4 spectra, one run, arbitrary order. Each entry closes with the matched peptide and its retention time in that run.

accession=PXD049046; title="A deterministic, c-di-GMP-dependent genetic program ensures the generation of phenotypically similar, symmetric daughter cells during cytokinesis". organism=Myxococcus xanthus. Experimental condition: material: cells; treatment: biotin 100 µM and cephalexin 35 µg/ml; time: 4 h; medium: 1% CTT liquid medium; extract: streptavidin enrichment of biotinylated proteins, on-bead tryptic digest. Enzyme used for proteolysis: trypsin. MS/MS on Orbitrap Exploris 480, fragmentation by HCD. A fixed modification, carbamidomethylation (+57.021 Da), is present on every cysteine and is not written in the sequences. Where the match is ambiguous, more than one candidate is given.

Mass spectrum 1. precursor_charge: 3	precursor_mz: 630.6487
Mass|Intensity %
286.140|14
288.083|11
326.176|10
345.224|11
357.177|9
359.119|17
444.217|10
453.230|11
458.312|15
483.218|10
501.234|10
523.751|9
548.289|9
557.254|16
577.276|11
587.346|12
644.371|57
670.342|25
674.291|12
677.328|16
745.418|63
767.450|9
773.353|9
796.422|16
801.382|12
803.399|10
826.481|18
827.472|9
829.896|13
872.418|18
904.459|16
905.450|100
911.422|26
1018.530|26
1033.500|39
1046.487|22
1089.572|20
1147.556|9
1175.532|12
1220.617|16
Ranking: {"VVDGDAIMAICTGELVAR": 0.90}
Fragment matches:
* 905.45 = y8+
* 745.42 = y7+
* 644.37 = y6+
* 1018.53 = y9+
* 670.34 = b7+
* 1089.57 = y10+
* 872.42 = b9+
* 359.12 = DGDA internal
* 1220.62 = y11+
* 557.25 = b6+
* 458.31 = y4+
* 801.38 = b8+
* 587.35 = y5+
* 345.22 = y3+
* 453.23 = y8++
* 288.08 = DGD internal
* 444.22 = y8-H2O++
* 357.18 = GDAI internal
Eluted at 30.7 min

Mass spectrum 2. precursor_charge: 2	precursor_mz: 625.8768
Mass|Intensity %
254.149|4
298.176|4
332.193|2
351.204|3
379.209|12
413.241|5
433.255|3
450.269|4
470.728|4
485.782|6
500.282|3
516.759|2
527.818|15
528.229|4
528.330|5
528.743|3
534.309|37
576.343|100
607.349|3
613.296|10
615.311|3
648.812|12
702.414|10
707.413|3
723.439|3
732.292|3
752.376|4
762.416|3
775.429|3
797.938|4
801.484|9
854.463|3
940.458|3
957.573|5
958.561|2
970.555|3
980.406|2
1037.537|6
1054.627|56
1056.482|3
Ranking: {"VPPGVVGTVINAK": 0.99}
Fragment matches:
* 576.34 = y12++
* 1054.63 = y11+
* 527.82 = y11++
* 702.41 = y7+
* 801.48 = y8+
* 957.57 = y10+
* 254.15 = PGV internal
* 450.27 = b5+
* 351.20 = b4+
* 707.41 = b8+
* 332.19 = y3+
Eluted at 22.1 min

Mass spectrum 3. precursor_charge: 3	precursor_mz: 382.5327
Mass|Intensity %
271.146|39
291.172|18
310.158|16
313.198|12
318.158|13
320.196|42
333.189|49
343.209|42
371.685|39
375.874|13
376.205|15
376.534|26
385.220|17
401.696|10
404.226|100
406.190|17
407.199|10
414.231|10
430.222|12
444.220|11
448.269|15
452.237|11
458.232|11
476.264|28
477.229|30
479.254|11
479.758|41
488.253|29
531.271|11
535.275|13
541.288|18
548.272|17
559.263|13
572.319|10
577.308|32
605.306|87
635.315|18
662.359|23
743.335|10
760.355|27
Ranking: {"RVGYEHAGTR": 0.99}
Fragment matches:
* 404.23 = y4+
* 605.31 = b5+
* 333.19 = y3+
* 271.15 = y5++
* 371.69 = b6++
* 577.31 = a5+
* 477.23 = b9-H2O++
* 476.26 = b4+
* 541.29 = y5+
* 448.27 = a4+
* 313.20 = b3+
Eluted at 8.2 min

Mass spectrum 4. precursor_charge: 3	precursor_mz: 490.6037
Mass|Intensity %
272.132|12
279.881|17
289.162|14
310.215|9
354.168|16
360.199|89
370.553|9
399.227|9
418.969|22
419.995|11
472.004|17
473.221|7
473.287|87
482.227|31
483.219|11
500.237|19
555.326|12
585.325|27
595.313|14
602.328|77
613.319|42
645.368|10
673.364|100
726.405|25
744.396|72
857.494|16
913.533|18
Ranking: {"EELAGLLAAELANR": 0.99}
Fragment matches:
* 673.36 = y6+
* 360.20 = y3+
* 473.29 = y4+
* 602.33 = y5+
* 744.40 = y7+
* 613.32 = b6+
* 482.23 = b5-H2O+
* 585.33 = a6+
* 726.41 = b7+
* 500.24 = b5+
* 354.17 = b3-H2O+
* 857.49 = y8+
* 289.16 = y2+
* 595.31 = b6-H2O+
* 272.13 = y2-NH3+
Eluted at 34.6 min